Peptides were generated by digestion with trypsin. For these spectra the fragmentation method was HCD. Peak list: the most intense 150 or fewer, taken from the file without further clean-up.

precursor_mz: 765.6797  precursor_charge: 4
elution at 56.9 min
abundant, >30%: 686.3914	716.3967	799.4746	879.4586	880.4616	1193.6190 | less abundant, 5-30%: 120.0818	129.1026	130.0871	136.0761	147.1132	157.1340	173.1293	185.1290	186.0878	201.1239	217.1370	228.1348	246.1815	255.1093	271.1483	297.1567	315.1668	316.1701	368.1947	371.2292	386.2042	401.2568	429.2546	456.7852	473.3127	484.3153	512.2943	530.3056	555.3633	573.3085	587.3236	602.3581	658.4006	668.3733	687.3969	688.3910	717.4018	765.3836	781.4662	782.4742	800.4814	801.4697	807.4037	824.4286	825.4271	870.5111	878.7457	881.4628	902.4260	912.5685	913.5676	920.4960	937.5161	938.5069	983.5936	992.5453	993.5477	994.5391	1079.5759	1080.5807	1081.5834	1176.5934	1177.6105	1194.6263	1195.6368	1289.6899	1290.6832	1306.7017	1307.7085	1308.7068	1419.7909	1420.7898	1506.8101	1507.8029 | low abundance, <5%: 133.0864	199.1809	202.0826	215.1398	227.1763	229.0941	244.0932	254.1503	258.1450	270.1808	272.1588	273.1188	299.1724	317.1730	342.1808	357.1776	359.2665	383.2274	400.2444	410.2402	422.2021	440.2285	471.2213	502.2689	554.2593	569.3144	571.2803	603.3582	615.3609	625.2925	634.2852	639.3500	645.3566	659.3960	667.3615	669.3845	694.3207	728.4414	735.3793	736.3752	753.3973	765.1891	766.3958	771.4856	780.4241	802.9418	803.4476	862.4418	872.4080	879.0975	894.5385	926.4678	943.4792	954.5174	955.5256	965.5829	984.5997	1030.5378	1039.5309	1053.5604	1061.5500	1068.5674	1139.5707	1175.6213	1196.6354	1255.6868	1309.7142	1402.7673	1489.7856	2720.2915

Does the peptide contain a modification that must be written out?
Negative.

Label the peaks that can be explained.
147.1132: y1+
246.1815: y2+
359.2665: y3+
473.3127: y4+
602.3581: y5+
716.3967: y6+
879.4586: y7+
440.2285: y7++
992.5453: y8+
1079.5759: y9+
1193.6190: y10+
1306.7017: y11+
1419.7909: y12+
1506.8101: y13+
185.1290: b2+
316.1701: b3+
429.2546: b4+
530.3056: b5+
587.3236: b6+
686.3914: b7+
799.4746: b8+
912.5685: b9+
983.5936: b10+
129.1026: y1-H2O+
130.0871: y1-NH3+
1176.5934: y10-NH3+
1402.7673: y12-NH3+
1489.7856: y13-NH3+
780.4241: y14-H2O++
1030.5378: y19-NH3++
512.2943: b5-H2O+
569.3144: b6-H2O+
781.4662: b8-H2O+
965.5829: b10-H2O+
157.1340: a2+
401.2568: a4+
658.4006: a7+
771.4856: a8+
173.1293: int. SI-CO
186.0878: int. AN
199.1809: int. LL-CO
201.1239: int. SI
202.0826: int. NS
215.1398: int. LT
227.1763: int. LL
228.1348: int. LN
244.0932: int. NE
254.1503: int. LTG-H2O
255.1093: int. NGT-H2O
258.1450: int. TGV
270.1808: int. GVL
272.1588: int. LTG
273.1188: int. NGT
297.1567: int. LNS-H2O
299.1724: int. LAN
315.1668: int. LNS
357.1776: int. ENL
371.2292: int. LTGV
386.2042: int. NGTL
471.2213: int. NENL
136.0761: immonium Y
317.1730: b3+ isotope
603.3582: y5+ isotope
687.3969: b7+ isotope
717.4018: y6+ isotope
782.4742: b8-H2O+ isotope
800.4814: b8+ isotope
880.4616: y7+ isotope
881.4628: y7+ 2nd isotope
913.5676: b9+ isotope
984.5997: b10+ isotope
993.5477: y8+ isotope
1080.5807: y9+ isotope
1081.5834: y9+ 2nd isotope
1194.6263: y10+ isotope
1195.6368: y10+ 2nd isotope
1196.6354: y10+ 3rd isotope
1307.7085: y11+ isotope
1308.7068: y11+ 2nd isotope
1309.7142: y11+ 3rd isotope
1420.7898: y12+ isotope
1507.8029: y13+ isotope

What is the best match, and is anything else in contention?
LAMLTGVLLANGTLNASILNSLYNENLVK (0.99)

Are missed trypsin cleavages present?
No missed sites.

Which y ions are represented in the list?
y1, y2, y3, y4, y5, y6, y7, y8, y9, y10, y11, y12 and y13.